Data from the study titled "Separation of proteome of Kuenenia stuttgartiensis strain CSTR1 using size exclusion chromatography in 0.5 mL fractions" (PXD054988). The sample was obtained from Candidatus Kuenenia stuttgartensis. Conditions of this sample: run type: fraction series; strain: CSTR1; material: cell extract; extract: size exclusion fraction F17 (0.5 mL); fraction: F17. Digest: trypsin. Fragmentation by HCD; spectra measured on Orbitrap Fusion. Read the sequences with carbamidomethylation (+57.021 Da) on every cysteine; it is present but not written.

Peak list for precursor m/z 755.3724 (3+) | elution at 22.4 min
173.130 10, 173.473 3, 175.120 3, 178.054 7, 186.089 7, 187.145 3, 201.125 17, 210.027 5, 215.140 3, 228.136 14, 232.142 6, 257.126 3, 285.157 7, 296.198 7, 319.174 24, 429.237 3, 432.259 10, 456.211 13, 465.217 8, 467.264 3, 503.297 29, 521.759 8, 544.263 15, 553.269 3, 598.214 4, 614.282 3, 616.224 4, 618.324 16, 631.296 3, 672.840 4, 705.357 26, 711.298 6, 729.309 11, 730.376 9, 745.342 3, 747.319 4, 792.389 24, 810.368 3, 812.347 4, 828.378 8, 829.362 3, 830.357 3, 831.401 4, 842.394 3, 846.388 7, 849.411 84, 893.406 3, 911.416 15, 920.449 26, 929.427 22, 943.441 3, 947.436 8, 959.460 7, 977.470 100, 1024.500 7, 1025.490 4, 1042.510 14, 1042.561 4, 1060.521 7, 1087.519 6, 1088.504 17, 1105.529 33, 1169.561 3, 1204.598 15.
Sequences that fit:
1) VTIDSDNTTIVQGAGSSDAISGR: confident
Molecular formula: C91H154N28O39
Calculated monoisotopic mass: 2263.0928 Da
Precursor mass error: +1.1 ppm
Intensity explained: 81%
Backbone bonds with an ion: 19 of 22
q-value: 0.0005
Residues the ladder does not order: V1-T2, I3-D4, S5-D6
Matched peaks: 175.12 [y1] | 232.14 [y2] | 319.17 [y3] | 432.26 [y4] | 503.30 [y5] | 618.32 [y6] | 705.36 [y7] | 792.39 [y8] | 849.41 [y9] | 920.45 [y10] | 977.47 [y11] | 1105.53 [y12] | 553.27 [y12²⁺] | 1204.60 [y13] | 201.13 [b2] | 429.24 [b4] | 631.30 [b6] | 745.34 [b7] | 846.39 [b8] | 947.44 [b9] | 1060.52 [b10] | 831.40 [y9-H2O] | 959.46 [y11-H2O] | 1087.52 [y12-H2O] | 1088.50 [y12-NH3] | 544.26 [y12-H2O²⁺] | 296.20 [b3-H2O] | 828.38 [b8-H2O] | 829.36 [b8-NH3] | 929.43 [b9-H2O] | 1042.51 [b10-H2O] | 173.13 [a2] | 186.09 [internal QG] | 187.15 [internal TI-CO] | 215.14 [internal TI] | 228.14 [internal VQ] | 257.13 [internal QGA] | 285.16 [internal VQG]